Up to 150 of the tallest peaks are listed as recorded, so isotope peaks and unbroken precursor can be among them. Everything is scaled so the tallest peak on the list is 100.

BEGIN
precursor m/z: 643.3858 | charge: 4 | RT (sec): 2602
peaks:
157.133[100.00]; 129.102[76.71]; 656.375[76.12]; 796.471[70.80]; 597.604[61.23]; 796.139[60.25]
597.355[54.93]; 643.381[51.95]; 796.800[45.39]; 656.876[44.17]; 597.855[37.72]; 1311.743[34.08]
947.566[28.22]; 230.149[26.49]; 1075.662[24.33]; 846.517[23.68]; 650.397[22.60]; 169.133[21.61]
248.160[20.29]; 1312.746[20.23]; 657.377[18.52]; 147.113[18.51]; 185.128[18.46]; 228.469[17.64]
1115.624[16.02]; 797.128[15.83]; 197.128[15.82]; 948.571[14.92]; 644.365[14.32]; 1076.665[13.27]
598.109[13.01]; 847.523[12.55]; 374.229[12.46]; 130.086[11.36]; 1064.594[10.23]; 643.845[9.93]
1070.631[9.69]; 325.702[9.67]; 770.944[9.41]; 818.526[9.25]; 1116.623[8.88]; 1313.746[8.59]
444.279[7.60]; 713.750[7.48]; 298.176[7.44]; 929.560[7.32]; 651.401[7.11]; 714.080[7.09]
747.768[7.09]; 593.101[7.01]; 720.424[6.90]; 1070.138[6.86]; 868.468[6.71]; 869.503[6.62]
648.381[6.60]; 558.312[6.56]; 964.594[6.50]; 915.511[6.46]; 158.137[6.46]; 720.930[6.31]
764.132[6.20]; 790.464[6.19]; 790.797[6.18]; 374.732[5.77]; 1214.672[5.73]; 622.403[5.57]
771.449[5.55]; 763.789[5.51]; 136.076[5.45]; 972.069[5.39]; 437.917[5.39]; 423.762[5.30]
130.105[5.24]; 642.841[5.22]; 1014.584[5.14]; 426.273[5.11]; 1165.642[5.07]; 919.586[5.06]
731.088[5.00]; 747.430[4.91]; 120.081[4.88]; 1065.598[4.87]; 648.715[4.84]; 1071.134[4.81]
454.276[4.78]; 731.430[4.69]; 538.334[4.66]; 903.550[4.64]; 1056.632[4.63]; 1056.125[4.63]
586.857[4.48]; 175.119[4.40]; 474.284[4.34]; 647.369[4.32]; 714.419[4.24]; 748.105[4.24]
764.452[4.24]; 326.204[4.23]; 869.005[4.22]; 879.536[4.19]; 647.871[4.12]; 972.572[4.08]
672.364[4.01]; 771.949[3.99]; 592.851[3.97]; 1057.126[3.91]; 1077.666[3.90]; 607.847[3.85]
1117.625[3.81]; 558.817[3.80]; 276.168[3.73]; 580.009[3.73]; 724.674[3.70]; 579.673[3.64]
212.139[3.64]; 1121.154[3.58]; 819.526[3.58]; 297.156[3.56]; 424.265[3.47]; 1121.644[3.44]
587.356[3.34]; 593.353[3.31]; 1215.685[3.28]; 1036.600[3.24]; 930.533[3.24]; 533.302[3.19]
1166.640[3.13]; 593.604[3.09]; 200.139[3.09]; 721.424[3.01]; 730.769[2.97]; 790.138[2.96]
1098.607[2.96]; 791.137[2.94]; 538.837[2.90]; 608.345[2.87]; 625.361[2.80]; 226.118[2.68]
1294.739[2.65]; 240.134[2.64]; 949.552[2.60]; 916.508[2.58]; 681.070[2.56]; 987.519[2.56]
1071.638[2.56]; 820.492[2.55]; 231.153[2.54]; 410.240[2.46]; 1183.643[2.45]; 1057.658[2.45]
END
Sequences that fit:
* AIPVTRPVPVTKPVTVSRPMPVTK (prob. 99%)
Modifications: none; Chemical formula: C117H204N32O30S; Calculated monoisotopic mass: 2569.5142 Da; Mass error: -0.0 ppm; Explained intensity: 69%; Bonds covered: 16 of 23; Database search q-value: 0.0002; Species: Homo sapiens; Neutral mass: 2569.514 Da
Peak annotations:
| m/z | ion |
|---|---|
| 129.10 | y1-H2O |
| 130.09 | y1-NH3 |
| 130.11 | y1-H2O isotope |
| 147.11 | y1 |
| 157.13 | a2 |
| 158.14 | a2 isotope |
| 169.13 | int. PV-CO |
| 185.13 | b2 |
| 197.13 | int. PV |
| 230.15 | y2-H2O |
| 231.15 | y2-H2O isotope |
| 248.16 | y2 |
| 298.18 | int. PVT |
| 426.27 | y4-H2O |
| 437.92 | y12 3+ |
| 444.28 | y4 |
| 454.28 | int. PVTR |
| 558.31 | y10 2+ |
| 558.82 | y10 2+ isotope |
| 579.67 | y16 3+ |
| 580.01 | y16 3+ isotope |
| 597.36 | y22 4+ |
| 597.60 | y22 4+ isotope |
| 597.86 | y22 4+ 2nd isotope |
| 598.11 | y22 4+ 3rd isotope |
| 607.85 | y11 2+ |
| 608.35 | y11 2+ isotope |
| 643.38 | precursor 4+ |
| 647.37 | y12-H2O 2+ |
| 647.87 | y12-H2O 2+ isotope |
| 650.40 | int. PVTRPV |
| 651.40 | int. PVTRPV isotope |
| 656.38 | y12 2+ |
| 656.88 | y12 2+ isotope |
| 657.38 | y12 2+ 2nd isotope |
| 672.36 | y6 |
| 720.42 | y13 2+ |
| 720.93 | y13 2+ isotope |
| 730.77 | y20 3+ |
| 763.79 | y21 3+ |
| 770.94 | y14 2+ |
| 771.45 | y14 2+ isotope |
| 771.95 | y14 2+ 2nd isotope |
| 796.14 | y22 3+ |
| 796.47 | y22 3+ isotope |
| 796.80 | y22 3+ 2nd isotope |
| 797.13 | y22 3+ 3rd isotope |
| 820.49 | y15 2+ |
| 869.01 | y16 2+ |
| 869.50 | y16 2+ isotope |
| 915.51 | y8 |
| 916.51 | y8 isotope |
| 1014.58 | y9 |
| 1036.60 | y19-NH3 2+ |
| 1098.61 | y10-NH3 |
| 1115.62 | y10 |
| 1116.62 | y10 isotope |
| 1117.63 | y10 2nd isotope |
| 1214.67 | y11 |
| 1215.69 | y11 isotope |
| 1294.74 | y12-NH3 |
| 1311.74 | y12 |
| 1312.75 | y12 isotope |
| 1313.75 | y12 2nd isotope |

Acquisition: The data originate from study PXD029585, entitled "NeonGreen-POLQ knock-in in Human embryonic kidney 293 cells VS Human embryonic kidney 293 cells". Sample organism: Homo sapiens. Pull-down of endogenously NeonGreen-tagged DNA polymerase theta (Polθ) from nuclear extracts of HEK-293T knock-in cells to identify its binding partners, compared with the same beads incubated in extracts of untagged parental HEK cells. The study addresses how Polθ repairs DNA double-strand breaks in mitosis and interacts with homologous recombination proteins; three independent experiments were analysed. Sample details: strain: HEK-293T; material: nuclear extract; extract: mNeonGreen-Trap immunoprecipitation. Digestion: trypsin. Acquisition: HCD on Orbitrap Exploris 480.